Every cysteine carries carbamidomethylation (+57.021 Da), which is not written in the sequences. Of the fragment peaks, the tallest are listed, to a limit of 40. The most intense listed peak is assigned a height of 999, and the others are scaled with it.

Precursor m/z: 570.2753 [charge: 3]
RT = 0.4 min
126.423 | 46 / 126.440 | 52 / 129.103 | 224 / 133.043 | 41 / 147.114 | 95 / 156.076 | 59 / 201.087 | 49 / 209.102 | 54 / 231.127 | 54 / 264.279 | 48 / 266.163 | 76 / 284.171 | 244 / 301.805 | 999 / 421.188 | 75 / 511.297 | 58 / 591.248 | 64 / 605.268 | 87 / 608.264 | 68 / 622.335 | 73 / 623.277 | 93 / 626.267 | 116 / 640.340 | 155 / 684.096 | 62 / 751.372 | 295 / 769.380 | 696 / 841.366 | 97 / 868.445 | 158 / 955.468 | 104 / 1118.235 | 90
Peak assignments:
y_1	147.114
y_2	284.171
y_4	511.297
y_5	640.340
y_6	769.380
y_7	868.445
y_8	955.468
b_5	626.267
b_7	841.366
b_7^2	421.188
y_1-H2O	129.103
y_2-H2O	266.163
y_5-H2O	622.335
y_6-H2O	751.372
b_5-H2O	608.264
b_10-NH3^2	591.248
a_1	133.043
int(AE)	201.087
int(HA)	209.102
Best match: CKHAEQSVEENLHK [99%]
Mods: only the fixed ones
Precursor error: +2.5 ppm
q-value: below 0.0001
Protein match: glutamine--tRNA ligase (SMACR_03036, A0A8S8ZTZ8)
Neutral mass: 1707.804 Da
Order not shown by the fragments: C1-E5, N11-L12

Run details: The specimen is from Sordaria macrospora. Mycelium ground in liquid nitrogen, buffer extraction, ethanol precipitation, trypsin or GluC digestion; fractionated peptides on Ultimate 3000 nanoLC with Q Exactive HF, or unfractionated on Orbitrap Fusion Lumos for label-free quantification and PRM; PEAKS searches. Sample conditions: strain: R19027 (wild type); genotype: wild type; genome: PRJNA391581; material: mycelium; time: 7 days; medium: BMM liquid medium; method: trypsin digestion, pH 8. Digestion: trypsin.